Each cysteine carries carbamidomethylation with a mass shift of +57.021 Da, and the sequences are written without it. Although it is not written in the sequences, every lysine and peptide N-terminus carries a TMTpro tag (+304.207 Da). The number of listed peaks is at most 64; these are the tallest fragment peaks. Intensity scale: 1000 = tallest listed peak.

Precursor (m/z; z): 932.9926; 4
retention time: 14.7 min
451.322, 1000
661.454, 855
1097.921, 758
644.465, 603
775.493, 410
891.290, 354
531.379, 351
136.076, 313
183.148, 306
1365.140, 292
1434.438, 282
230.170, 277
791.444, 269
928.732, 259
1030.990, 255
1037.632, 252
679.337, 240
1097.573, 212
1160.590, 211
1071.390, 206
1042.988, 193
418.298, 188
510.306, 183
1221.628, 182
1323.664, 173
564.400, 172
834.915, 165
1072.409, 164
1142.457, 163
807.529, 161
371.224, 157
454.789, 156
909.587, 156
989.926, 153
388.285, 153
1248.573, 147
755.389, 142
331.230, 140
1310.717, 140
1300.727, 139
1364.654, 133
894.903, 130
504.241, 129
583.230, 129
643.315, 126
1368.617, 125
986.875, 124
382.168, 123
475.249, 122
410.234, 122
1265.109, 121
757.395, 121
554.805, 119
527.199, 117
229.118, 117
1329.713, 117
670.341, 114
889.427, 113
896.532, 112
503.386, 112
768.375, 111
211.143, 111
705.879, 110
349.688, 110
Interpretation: LLIYTEASDYIPDDHQDYAEALINPIK - probable
PTMs: only the fixed ones | Monoisotopic mass: 3727.9482 Da | Cleavages seen: 11 of 26 | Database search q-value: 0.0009 | From protein: 1-phosphatidylinositol 4,5-bisphosphate phosphodiesterase beta-3 (PLCB3, Q01970) | Position in protein: 838-864 | Neutral mass: 3727.941 Da | Residues whose order the peaks leave open: T5-E6, A7-D9, Y10-A21
Fragment annotation: 451.322 y1 +K; 564.400 y2 +I; 661.454 y3 +P; 331.230 y3²⁺; 775.493 y4 +N; 418.298 b1 +L; 531.379 b2 +L; 644.465 b3 +I; 807.529 b4 +Y; 1037.632 b6 +TE; 1310.717 b9 +ASD; 1364.654 b21²⁺; 503.386 a2; 928.732 prec-NH3⁴⁺; 136.076 immonium Y

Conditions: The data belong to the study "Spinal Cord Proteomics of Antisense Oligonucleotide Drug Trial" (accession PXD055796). Origin (species): Homo sapiens. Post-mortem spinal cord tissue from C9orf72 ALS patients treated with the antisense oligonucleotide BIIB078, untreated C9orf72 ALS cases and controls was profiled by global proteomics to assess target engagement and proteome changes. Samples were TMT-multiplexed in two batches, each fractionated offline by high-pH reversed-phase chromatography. Sample details: run type: fraction series; material: spinal cord tissue; extract: high-pH reversed-phase peptide fraction; fraction: 86. Digestion was done with trypsin. Run on Orbitrap Astral, fragmented with HCD.